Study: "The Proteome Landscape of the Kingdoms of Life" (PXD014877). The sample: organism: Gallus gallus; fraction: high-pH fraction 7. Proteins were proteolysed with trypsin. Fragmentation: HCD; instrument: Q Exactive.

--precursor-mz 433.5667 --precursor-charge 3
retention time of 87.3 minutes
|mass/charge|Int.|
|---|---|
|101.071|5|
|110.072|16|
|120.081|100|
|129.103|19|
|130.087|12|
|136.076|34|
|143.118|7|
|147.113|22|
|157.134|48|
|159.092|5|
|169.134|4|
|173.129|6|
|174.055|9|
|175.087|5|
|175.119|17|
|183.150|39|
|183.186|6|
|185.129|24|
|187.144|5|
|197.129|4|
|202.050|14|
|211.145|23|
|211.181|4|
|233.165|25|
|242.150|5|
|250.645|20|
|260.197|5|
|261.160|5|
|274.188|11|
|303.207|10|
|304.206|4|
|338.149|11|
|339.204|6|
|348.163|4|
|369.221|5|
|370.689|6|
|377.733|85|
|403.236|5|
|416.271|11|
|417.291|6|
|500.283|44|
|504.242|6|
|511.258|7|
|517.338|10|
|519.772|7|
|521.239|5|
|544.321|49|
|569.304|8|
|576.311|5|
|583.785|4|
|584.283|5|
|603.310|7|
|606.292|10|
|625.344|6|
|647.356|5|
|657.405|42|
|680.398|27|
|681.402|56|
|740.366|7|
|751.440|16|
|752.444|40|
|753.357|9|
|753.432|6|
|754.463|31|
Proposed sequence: FLNNQLDH(+57.02)LK - fair, 70%; or FLNNQLD(+57.02)HLK - speculative, 5%
The peaks do not settle the modification site.
Fragment assignments, taking the likeliest candidate:
101.071	imm Q
110.072	imm H
120.081	imm F
129.103	y1-H2O
130.087	y1-NH3
147.113	y1
233.165	a2
260.197	y2
261.160	b2
511.258	y8-NH3 2+
519.772	y8 2+
569.304	y4
576.311	y9 2+